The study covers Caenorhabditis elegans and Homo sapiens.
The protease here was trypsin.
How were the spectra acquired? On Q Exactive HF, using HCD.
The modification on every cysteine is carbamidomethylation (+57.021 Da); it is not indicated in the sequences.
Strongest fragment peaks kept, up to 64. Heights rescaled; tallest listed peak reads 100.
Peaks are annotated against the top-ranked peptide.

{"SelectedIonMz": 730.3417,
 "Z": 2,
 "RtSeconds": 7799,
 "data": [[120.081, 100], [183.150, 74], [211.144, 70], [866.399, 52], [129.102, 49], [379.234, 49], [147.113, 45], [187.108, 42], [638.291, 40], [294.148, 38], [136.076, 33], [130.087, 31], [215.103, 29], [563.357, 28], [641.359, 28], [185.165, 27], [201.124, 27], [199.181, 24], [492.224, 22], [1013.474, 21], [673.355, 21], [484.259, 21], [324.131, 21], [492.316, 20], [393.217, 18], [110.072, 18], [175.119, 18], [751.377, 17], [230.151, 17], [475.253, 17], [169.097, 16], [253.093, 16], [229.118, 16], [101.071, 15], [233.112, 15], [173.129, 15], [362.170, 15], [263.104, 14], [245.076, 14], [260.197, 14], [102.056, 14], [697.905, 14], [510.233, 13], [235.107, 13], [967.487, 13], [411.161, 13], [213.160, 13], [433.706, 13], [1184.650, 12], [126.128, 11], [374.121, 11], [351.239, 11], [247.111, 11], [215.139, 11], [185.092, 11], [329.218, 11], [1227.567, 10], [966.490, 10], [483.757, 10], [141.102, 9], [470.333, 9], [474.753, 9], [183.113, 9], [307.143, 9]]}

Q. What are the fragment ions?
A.
* 233.112 = y2
* 253.093 = b2
* 324.131 = b3
* 411.161 = b4
* 510.233 = b5
* 638.291 = b6
* 751.377 = b7
* 866.399 = b8
* 433.706 = b8++
* 1013.474 = b9
* 1227.567 = b11
* 215.103 = y2-H2O
* 492.224 = b5-H2O
* 362.170 = DFV internal
* 475.253 = IDFV internal
* 101.071 = Imm-Q
* 110.072 = Imm-H
* 120.081 = Imm-F

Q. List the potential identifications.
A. {"DHASVQIDFVDVD": "99%"}

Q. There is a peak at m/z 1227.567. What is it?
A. The m/z 1227.567 peak is b11, meaning the first 11 residues (DHASVQIDFVD), charge 1+.

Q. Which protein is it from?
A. Small ribosomal subunit protein eS21 (rps-21, P49197, Caenorhabditis elegans), residues 28 to 40.

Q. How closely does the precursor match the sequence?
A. Theory gives m/z 730.3386; the error is then +4.2 ppm.

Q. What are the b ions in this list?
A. b2, b3, b4, b5, b6, b7, b8, b9 and b11.